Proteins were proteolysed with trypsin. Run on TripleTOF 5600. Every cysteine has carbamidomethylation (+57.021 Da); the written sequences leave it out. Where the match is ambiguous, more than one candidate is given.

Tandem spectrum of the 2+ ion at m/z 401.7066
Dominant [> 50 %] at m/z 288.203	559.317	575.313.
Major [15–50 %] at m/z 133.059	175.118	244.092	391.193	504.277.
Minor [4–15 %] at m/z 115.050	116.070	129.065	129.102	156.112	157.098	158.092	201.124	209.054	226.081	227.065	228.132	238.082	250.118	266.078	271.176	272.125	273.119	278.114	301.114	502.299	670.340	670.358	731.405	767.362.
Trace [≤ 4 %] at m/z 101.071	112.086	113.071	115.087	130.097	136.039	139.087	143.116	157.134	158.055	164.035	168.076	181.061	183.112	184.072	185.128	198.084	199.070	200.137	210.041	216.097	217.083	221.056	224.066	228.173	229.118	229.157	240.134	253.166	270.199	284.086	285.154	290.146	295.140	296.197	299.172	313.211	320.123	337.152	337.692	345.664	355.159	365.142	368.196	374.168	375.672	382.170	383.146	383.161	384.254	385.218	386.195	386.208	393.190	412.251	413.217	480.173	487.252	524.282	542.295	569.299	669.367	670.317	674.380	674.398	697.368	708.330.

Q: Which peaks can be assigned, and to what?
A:
| m/z | ion |
|---|---|
| 101.071 | Q immonium |
| 112.086 | R-NH3 immonium |
| 129.102 | internal GV-CO |
| 157.098 | internal GV |
| 158.092 | y1-NH3 |
| 175.118 | y1 |
| 201.124 | internal DL-CO |
| 216.097 | a2 |
| 226.081 | b2-H2O |
| 227.065 | b2-NH3 |
| 229.118 | internal DL |
| 244.092 | b2 |
| 271.176 | y2-NH3 |
| 272.125 | internal GVD |
| 273.119 | a3 |
| 284.086 | b3-NH3 |
| 285.154 | internal QGV |
| 288.203 | y2 |
| 301.114 | b3 |
| 382.170 | b4-H2O |
| 385.218 | y3-H2O |
| 386.208 | y3-NH3 |
| 393.190 | precursor-NH3++ |
| 502.299 | y4 |
| 542.295 | y5-NH3 |
| 559.317 | y5 |
| 669.367 | y6-H2O |
| 670.358 | y6-NH3 |

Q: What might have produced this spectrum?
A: DQGVDLR (probable, 95%)

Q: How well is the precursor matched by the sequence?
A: The calculated value is m/z 401.7063, and the resulting error is +0.7 ppm.

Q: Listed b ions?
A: b2 and b3.

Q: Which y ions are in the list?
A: y1, y2, y4 and y5.

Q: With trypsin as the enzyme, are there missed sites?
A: No, none.